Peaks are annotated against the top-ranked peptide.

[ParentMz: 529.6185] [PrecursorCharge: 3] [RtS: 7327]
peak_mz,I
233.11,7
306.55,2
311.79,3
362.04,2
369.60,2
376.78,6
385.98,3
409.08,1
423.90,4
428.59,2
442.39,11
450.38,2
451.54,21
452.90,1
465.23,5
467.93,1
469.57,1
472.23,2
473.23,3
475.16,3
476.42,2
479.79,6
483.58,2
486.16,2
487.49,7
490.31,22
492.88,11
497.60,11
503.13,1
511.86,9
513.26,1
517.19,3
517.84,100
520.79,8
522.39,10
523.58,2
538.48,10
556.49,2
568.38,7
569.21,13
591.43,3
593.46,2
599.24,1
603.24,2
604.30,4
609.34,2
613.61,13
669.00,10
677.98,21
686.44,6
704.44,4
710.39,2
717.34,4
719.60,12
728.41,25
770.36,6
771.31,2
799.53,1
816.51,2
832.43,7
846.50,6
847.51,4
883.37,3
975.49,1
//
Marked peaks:
* 233.11 = y2 +TL
* 475.16 = y4 +IE
* 704.44 = y6 +TQ
* 975.49 = y9 +TGL
* 770.36 = b4
* 883.37 = b5 +L
* 442.39 = b5²⁺
* 492.88 = b6²⁺ +T
* 613.61 = b8²⁺ +QI
* 677.98 = b9²⁺ +E
* 728.41 = b10²⁺ +T
* 669.00 = b9-H2O²⁺
* 719.60 = b10-H2O²⁺
* 771.31 = b4 M+1
Top candidate: (tmtpro)-FC(cam)TGLTQIETL - fairly high, 90%
PTMs: a TMTpro tag on the N-terminus and carbamidomethylation on C2 | Molecular formula: C64[13C]7H116N14[15N]2O22S | Monoisotopic mass: 1585.8346 Da | Share of listed intensity explained: 28% | Bonds covered: 8 of 10 | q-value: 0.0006 | Protein: Creatine kinase B-type (Ckb, Q04447) | Order taken from the database: F1-C2, T3-G4

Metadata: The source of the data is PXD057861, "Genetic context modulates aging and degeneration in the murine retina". This one is from Mus musculus. Sample conditions: material: retina; mixed conditions: nine mouse strains at 4, 12 and 18 months, both sexes, plus pooled carrier channel. The peptides result from digestion with trypsin. Acquisition: CID on Orbitrap Eclipse. Fragment m/z values are accurate only to about 0.5.